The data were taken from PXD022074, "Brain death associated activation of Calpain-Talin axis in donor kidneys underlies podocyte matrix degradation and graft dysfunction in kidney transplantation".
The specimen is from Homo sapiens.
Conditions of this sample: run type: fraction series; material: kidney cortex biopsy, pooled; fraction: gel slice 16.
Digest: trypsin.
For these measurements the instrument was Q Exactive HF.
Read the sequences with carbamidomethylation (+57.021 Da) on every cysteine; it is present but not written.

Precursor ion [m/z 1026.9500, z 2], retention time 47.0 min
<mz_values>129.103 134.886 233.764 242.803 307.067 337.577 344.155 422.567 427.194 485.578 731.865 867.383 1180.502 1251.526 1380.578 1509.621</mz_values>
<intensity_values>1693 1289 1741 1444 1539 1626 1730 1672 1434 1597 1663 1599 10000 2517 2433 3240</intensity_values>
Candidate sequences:
#1 SGGAATVEEAPSEFEEEASR - 0.90
Mods: none
Elemental formula: C84H129N23O37
Mass error: -3.2 ppm
Bonds covered: 6 of 19
Species: Homo sapiens
Stretches of unproven order: S1-A5, T6-V7, P11-E13, F14-R20
Marked peaks:
344.155	b5+
427.194	b6-H2O+
867.383	y7+
1180.502	y10+
1251.526	y11+
1380.578	y12+
1509.621	y13+